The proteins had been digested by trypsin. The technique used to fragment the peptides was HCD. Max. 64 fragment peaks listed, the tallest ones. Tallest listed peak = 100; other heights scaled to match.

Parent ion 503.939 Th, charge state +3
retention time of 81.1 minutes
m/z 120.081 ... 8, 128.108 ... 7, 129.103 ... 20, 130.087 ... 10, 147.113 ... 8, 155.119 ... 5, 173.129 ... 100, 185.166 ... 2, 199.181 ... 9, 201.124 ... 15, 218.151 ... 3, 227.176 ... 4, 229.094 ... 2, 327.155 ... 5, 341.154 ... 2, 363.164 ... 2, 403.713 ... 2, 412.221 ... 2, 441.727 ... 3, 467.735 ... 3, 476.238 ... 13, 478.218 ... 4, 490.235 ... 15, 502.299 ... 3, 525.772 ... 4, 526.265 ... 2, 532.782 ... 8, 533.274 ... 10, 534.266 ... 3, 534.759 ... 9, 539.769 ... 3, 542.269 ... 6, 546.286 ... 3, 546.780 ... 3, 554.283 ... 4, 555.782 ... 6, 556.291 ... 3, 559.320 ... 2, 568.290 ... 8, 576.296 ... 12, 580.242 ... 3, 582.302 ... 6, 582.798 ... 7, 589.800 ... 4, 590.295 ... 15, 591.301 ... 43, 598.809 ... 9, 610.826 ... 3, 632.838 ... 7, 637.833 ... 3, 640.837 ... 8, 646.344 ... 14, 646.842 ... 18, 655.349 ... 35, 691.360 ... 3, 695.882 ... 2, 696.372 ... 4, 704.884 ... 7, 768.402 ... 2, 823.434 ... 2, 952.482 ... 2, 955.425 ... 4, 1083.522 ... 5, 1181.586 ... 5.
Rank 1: none found